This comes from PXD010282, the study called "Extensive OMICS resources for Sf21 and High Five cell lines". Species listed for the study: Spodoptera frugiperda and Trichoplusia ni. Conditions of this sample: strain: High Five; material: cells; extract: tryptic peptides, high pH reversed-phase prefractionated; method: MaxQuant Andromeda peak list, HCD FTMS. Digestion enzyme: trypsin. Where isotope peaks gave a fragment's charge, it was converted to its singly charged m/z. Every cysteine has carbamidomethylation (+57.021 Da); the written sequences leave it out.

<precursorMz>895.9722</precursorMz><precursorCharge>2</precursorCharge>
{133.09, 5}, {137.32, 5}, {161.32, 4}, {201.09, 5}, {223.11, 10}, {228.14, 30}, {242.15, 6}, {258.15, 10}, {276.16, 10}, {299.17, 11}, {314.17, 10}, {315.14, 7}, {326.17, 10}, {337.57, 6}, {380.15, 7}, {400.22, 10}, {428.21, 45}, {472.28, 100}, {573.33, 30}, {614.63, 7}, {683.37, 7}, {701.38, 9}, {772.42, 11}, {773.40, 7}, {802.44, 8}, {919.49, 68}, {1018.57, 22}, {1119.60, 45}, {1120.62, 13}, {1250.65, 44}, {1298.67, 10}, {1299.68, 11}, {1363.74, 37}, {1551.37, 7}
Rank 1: GGIAEIMTVFAQTPVEK
Match confidence: 0.99
Mods: none
Chemical formula: C80H131N19O25S
Precursor error: +0.8 ppm
Explained intensity: 84%
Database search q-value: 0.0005
Protein: Very long-chain specific acyl-CoA dehydrogenase, mitochondrial (LOC113500974, A0A7E5WBC8)
Termini: one end was not made by the enzyme
Order not fixed by the main ion series: G1-I3, P14-V15, E16-K17
Ion assignments:
472.28: y4
919.49: y8
428.21: b5
1119.60: y10
1250.65: y11
1363.74: y12
228.14: b3
573.33: y5
1018.57: y9
772.42: y7
299.17: b4
258.15: y2-H2O
326.17: int(PVE)
400.22: a5
314.17: int(IAE)
276.16: y2
701.38: y6
773.40: y14-H2O++
683.37: y6-H2O
242.15: int(GIA)
201.09: int(AE)